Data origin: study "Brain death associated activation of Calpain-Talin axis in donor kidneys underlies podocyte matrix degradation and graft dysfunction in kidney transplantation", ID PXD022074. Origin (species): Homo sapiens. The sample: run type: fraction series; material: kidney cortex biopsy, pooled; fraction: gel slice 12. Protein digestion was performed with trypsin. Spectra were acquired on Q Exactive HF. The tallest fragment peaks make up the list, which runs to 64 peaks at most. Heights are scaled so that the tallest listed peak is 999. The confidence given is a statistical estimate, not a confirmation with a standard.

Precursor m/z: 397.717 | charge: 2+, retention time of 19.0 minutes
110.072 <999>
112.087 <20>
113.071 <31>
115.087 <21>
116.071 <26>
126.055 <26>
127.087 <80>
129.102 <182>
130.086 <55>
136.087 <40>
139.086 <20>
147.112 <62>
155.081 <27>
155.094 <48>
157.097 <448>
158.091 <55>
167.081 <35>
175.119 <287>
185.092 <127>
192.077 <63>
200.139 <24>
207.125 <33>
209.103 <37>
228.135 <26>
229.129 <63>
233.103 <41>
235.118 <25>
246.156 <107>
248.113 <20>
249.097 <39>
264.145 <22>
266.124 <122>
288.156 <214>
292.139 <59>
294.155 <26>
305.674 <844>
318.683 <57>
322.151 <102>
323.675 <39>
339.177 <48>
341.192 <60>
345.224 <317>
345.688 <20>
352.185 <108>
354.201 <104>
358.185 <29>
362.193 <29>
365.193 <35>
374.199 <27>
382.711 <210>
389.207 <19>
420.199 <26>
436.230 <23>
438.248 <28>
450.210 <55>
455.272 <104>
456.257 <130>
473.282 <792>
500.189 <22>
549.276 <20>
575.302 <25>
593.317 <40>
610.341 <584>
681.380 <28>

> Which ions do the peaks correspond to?
immonium H (110.072); y5++ (305.674); y4 (473.282); y5 (610.341); a2 (157.097); y3 (345.224); y1 (175.119); y4-NH3 (456.257); b2 (185.092); int(HQ) (266.124); y2 (246.156); y4-H2O (455.272); b3 (322.151); y2-NH3 (229.129); y6++ (341.192); b4 (450.210); y1-NH3 (158.091); y5-NH3 (593.317); int(AH) (209.103); int(HQV) (365.193); b2-H2O (167.081); y6 (681.380); int(QV) (228.135); a3 (294.155); int(QV-CO) (200.139); int(AHQV) (436.230); b5 (549.276); immonium R-NH3 (112.087); precursor-NH3++ (389.207)

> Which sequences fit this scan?
* (+26)-SAHQVAR (85%)

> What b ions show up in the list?
b2, b3, b4 and b5.

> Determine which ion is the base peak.
m/z 110.072 is due to immonium H, that is, the immonium ion of histidine.